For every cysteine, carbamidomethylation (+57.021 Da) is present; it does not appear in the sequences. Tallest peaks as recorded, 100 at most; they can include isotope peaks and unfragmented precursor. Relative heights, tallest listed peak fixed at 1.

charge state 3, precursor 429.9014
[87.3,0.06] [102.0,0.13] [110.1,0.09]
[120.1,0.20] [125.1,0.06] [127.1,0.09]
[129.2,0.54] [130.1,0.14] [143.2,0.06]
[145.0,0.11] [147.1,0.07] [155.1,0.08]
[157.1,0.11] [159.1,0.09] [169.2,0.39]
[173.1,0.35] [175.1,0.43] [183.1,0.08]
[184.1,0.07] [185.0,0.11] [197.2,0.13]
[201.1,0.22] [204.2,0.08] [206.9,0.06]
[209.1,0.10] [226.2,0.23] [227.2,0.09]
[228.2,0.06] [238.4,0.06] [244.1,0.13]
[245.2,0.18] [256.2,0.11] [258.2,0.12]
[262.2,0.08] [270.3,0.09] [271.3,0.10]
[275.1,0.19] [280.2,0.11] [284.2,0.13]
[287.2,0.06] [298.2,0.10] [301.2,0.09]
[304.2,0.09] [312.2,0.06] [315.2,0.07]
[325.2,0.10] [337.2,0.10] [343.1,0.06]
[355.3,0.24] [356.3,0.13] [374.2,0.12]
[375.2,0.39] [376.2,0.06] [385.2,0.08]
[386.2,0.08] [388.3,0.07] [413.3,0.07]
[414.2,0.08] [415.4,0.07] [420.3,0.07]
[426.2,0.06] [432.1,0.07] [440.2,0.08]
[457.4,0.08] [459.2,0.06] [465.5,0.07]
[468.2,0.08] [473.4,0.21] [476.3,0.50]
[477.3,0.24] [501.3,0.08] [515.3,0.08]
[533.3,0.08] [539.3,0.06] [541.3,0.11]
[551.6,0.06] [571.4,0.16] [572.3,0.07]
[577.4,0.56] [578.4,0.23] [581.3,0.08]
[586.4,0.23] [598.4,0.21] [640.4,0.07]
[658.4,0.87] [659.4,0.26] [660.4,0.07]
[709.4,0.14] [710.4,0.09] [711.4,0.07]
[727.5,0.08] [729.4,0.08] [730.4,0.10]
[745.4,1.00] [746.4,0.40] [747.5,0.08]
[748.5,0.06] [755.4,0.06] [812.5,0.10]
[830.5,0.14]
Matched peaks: [(175.1, "y1"), (304.2, "y2"), (375.2, "y3"), (476.3, "y4"), (577.4, "y5"), (374.2, "y7++"), (244.1, "b2"), (440.2, "b4"), (541.3, "b5"), (271.3, "b5++"), (598.4, "b6"), (812.5, "b8"), (457.4, "b9++"), (157.1, "y1-H2O"), (729.4, "y7-H2O"), (226.2, "b2-H2O"), (376.2, "y3 M+1"), (578.4, "y5 M+1")]
Proposed sequence: DKPVTGLTTAER 98%
Mods: none
Formula: C54H94N16O20
Monoisotopic mass: 1286.6830 Da
Precursor mass error: -0.5 ppm
Matched intensity: 24%
Bonds covered: 9 of 11
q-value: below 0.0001
Organism: Toxoplasma gondii
Order not shown by the fragments: D1-K2, P3-V4

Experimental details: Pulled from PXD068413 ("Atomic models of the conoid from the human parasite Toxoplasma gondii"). Organism of origin: Toxoplasma gondii. Peptides were generated by digestion with trypsin. Data were collected on Orbitrap Eclipse. Fragment masses are of low resolution, good to about 0.5 m/z.